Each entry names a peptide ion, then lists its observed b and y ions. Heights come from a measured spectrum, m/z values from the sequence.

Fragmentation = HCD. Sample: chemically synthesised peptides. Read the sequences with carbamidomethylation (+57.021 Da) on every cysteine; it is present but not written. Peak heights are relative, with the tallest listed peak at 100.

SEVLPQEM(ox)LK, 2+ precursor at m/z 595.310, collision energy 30
(147.113 22) "y1+"
(217.082 64) "b2+"
(260.197 3) "y2+"
(316.150 68) "b3+"
(381.197 23) "y6++"
(407.232 6) "y3+"
(429.234 6) "b4+"
(437.739 15) "y7++"
(487.273 15) "y8++"
(536.275 36) "y4+"
(664.333 36) "y5+"
(761.386 100) "y6+"
(874.470 100) "y7+"
(973.539 58) "y8+"
(1102.581 48) "y9+"

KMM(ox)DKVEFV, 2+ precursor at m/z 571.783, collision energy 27
(118.086 21) "y1+"
(265.155 89) "y2+"
(394.197 11) "y3+"
(439.709 26) "b7++"
(513.243 100) "b8++"
(650.300 21) "b5+"
(749.368 32) "b6+"
(878.411 58) "b7+"
(883.423 32) "y7+"
(1014.463 42) "y8+"

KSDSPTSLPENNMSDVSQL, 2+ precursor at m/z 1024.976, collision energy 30
(260.160 13) "y2+"
(331.161 4) "b3+"
(347.193 21) "y3+"
(418.193 8) "b4+"
(616.294 7) "b6+"
(635.799 8) "b12++"
(701.319 7) "b13++"
(703.326 13) "b7+"
(802.349 8) "b15++"
(816.410 100) "b8+"
(895.399 4) "b17++"
(1042.505 6) "b10+"
(1156.548 5) "b11+"
(1233.542 21) "y11+"
(1270.591 8) "b12+"

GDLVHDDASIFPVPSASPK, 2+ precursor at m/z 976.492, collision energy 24
(147.113 2) "y1+"
(286.140 15) "b3+"
(331.198 12) "y3+"
(385.208 6) "b4+"
(402.235 3) "y4+"
(489.267 2) "y5+"
(522.267 26) "b5+"
(586.320 75) "y6+"
(637.294 18) "b6+"
(685.388 3) "y7+"
(752.321 17) "b7+"
(775.878 1) "b15++"
(782.441 66) "y8+"
(784.391 100) "y15++"
(823.358 27) "b8+"
(833.925 18) "y16++"
(890.467 31) "y17++"
(910.390 16) "b9+"
(929.509 65) "y9+"
(947.981 1) "y18++"
(1023.474 31) "b10+"
(1042.593 13) "y10+"
(1129.625 23) "y11+"
(1170.543 46) "b11+"
(1200.662 16) "y12+"
(1267.595 2) "b12+"
(1315.689 16) "y13+"
(1366.664 37) "b13+"
(1430.716 28) "y14+"
(1550.749 2) "b15+"
(1567.775 16) "y15+"
(1621.786 3) "b16+"
(1708.818 8) "b17+"

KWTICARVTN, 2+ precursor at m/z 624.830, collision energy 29
(133.061 61) "y1+"
(234.108 4) "y2+"
(315.182 18) "b2+"
(416.229 7) "b3+"
(458.745 4) "b7++"
(529.313 4) "b4+"
(560.315 12) "y5+"
(560.782 10) "y9++"
(720.346 31) "y6+"
(760.381 3) "b6+"
(833.430 28) "y7+"
(934.477 100) "y8+"
(1120.557 66) "y9+"

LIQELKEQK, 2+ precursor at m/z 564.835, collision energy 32
(147.113 21) "y1+"
(227.175 46) "b2+"
(275.171 22) "y2+"
(323.200 3) "y5++"
(355.234 17) "b3+"
(404.214 20) "y3+"
(451.751 46) "y7++"
(484.277 18) "b4+"
(508.293 49) "y8++"
(532.309 34) "y4+"
(597.361 4) "b5+"
(645.393 40) "y5+"
(725.456 1) "b6+"
(774.436 59) "y6+"
(854.498 11) "b7+"
(902.494 100) "y7+"
(982.557 4) "b8+"
(1015.578 10) "y8+"

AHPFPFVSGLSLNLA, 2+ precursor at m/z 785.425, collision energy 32
(203.139 30) "y2+"
(209.103 100) "b2+"
(306.156 7) "b3+"
(317.182 11) "y3+"
(398.711 13) "b7++"
(430.266 4) "y4+"
(442.227 5) "b8++"
(453.224 39) "b4+"
(470.737 8) "b9++"
(527.279 17) "b10++"
(550.277 3) "b5+"
(570.795 20) "b11++"
(627.338 2) "b12++"
(684.359 4) "b13++"
(697.346 21) "b6+"
(740.901 5) "b14++"
(774.436 2) "y8+"
(796.414 50) "b7+"
(883.446 17) "b8+"
(940.468 56) "b9+"
(1053.552 44) "b10+"
(1140.584 39) "b11+"
(1253.668 16) "b12+"
(1367.711 31) "b13+"

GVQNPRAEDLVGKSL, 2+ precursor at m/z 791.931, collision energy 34
(132.102 3) "y1+"
(157.097 9) "b2+"
(219.134 11) "y2+"
(285.156 8) "b3+"
(347.229 18) "y3+"
(399.199 3) "b4+"
(404.250 24) "y4+"
(484.233 3) "b9++"
(503.319 4) "y5+"
(540.775 5) "b10++"
(616.403 2) "y6+"
(652.353 5) "b6+"
(682.868 1) "b13++"
(713.886 1) "y13++"
(723.390 2) "b7+"
(726.384 36) "b14++"
(852.432 7) "b8+"
(967.459 100) "b9+"
(1080.543 71) "b10+"
(1179.612 77) "b11+"
(1184.663 9) "y11+"
(1236.633 54) "b12+"
(1298.706 6) "y12+"
(1364.728 6) "b13+"
(1426.765 2) "y13+"

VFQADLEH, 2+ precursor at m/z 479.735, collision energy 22
(156.077 5) "y1+"
(247.144 53) "b2+"
(356.667 17) "y6++"
(375.203 25) "b3+"
(398.203 5) "y3+"
(430.201 24) "y7++"
(513.230 9) "y4+"
(584.267 45) "y5+"
(712.326 100) "y6+"
(859.394 17) "y7+"

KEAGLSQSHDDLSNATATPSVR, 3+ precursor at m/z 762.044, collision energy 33
(175.119 38) "y1+"
(229.640 4) "y4++"
(258.145 17) "b2+"
(274.187 5) "y2+"
(280.164 3) "y5++"
(329.182 14) "b3+"
(361.219 4) "y3+"
(386.203 5) "b4+"
(458.272 81) "y4+"
(469.738 6) "b9++"
(499.287 14) "b5+"
(527.252 22) "b10++"
(559.320 43) "y5+"
(584.765 100) "b11++"
(630.357 64) "y6+"
(641.307 19) "b12++"
(684.823 14) "b13++"
(714.378 10) "b7+"
(731.405 97) "y7+"
(741.845 14) "b14++"
(742.360 27) "y14++"
(777.363 17) "b15++"
(785.876 5) "y15++"
(801.410 12) "b8+"
(802.442 52) "y8+"
(827.887 3) "b16++"
(893.422 9) "y17++"
(916.485 42) "y9+"
(938.469 3) "b9+"
(978.474 8) "y19++"
(1003.517 52) "y10+"
(1005.972 5) "b20++"
(1013.993 14) "y20++"
(1053.496 3) "b10+"
(1078.514 8) "y21++"
(1116.601 12) "y11+"
(1168.523 6) "b11+"
(1231.628 10) "y12+"
(1281.607 3) "b12+"
(1346.655 10) "y13+"
(1483.714 3) "y14+"

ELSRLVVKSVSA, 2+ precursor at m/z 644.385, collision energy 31
(177.087 41) "y2+"
(243.134 8) "b2+"
(276.155 8) "y3+"
(363.187 5) "y4+"
(463.295 8) "b8++"
(479.806 3) "y9++"
(486.267 8) "b4+"
(491.282 20) "y5+"
(506.811 80) "b9++"
(556.345 44) "b10++"
(579.864 5) "y11++"
(590.351 8) "y6+"
(599.351 8) "b5+"
(599.861 18) "b11++"
(698.420 41) "b6+"
(797.488 100) "b7+"
(925.583 62) "b8+"
(1012.615 14) "b9+"
(1045.636 3) "y10+"
(1111.683 5) "b10+"

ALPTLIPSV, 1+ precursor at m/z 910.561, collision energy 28
(205.118 1) "y2+"
(282.181 1) "b3+"
(302.171 26) "y3+"
(383.229 18) "b4+"
(415.255 9) "y4+"
(496.313 100) "b5+"
(609.397 63) "b6+"
(726.440 6) "y7+"